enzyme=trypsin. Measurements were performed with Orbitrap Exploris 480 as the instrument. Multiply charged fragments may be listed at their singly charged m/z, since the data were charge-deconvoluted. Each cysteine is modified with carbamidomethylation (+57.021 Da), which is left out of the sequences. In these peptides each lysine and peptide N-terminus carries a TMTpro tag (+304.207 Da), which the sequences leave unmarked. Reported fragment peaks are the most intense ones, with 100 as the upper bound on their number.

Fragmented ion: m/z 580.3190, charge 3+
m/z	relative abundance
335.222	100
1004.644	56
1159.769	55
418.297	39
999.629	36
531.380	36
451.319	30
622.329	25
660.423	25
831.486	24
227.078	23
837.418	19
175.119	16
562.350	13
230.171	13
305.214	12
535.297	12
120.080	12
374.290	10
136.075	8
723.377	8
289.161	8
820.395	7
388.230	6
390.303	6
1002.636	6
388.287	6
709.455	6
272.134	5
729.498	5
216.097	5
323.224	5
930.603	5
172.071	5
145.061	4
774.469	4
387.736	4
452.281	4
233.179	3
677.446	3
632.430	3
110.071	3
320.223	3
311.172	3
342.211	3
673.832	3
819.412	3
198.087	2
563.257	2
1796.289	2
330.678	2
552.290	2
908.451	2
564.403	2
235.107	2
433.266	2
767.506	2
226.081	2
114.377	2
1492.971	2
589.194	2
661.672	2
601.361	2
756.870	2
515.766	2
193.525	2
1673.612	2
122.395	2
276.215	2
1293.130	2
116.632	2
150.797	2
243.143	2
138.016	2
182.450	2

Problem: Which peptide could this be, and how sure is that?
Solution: LLENGANTSFVNR [99%]

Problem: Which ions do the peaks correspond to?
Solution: b1 = 418.30 | b2 = 531.38 | y5 = 622.33 | b3 = 660.42 | b5 = 831.49 | y7 = 837.42 | y1 = 175.12 | cleaved tag = 305.21 | y4 = 535.30 | imm(F) = 120.08 | y6 = 723.38 | y2 = 289.16 | y7-NH3 = 820.40 | y3 = 388.23 | a1 = 390.30 | y2-NH3 = 272.13 | b4 = 774.47 | a3 = 632.43 | y7-H2O = 819.41 | y8 = 908.45

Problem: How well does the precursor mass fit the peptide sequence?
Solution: The m/z should be 580.3184 in theory, so the error is +1.0 ppm.

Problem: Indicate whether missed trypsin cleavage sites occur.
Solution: None were missed.